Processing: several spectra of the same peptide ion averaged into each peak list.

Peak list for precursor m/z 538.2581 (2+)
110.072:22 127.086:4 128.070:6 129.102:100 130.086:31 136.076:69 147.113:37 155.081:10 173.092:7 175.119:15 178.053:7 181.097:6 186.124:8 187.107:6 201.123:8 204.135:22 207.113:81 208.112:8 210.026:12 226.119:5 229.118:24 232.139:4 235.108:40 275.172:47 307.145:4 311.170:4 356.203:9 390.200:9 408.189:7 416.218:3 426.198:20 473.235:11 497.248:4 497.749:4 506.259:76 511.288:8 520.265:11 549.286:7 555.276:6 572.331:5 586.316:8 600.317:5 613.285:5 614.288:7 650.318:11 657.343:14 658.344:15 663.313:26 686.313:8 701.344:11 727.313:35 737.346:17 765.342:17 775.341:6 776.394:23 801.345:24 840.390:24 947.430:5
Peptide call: Q(pyro)AKDIM(ox)DAGK
Match confidence: 0.99
Competing matches: none
Modifications: cyclisation to pyroglutamate on Q1 and oxidation on M6
Elemental formula: C44H74N12O17S
Monoisotopic mass: 1074.5016 Da
Intensity explained: 47%
Cleavages seen: 6 of 9
Protein match: Adenylate kinase (adk, P69441)
Order taken from the database: Q1-K3, I5-M6
Marked peaks:
ion	m/z
y1-H2O	129.102
precursor-CH4SO++	506.259
y3	275.172
y1	147.113
y1-NH3	130.086
b7	801.345
y2	204.135
b4	426.198
b7-CH4SO	737.346
y7	765.342
y7-CH4SO	701.344
y5-CH4SO	473.235
y6	650.318
a2	155.081
y4	390.200
b6	686.313
y2-H2O	186.124
y6-CH4SO	586.316
b4-H2O	408.189
y2-NH3	187.107
b3	311.170

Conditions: The sample analysed here came from Escherichia coli. The spectra were recorded with HCD fragmentation.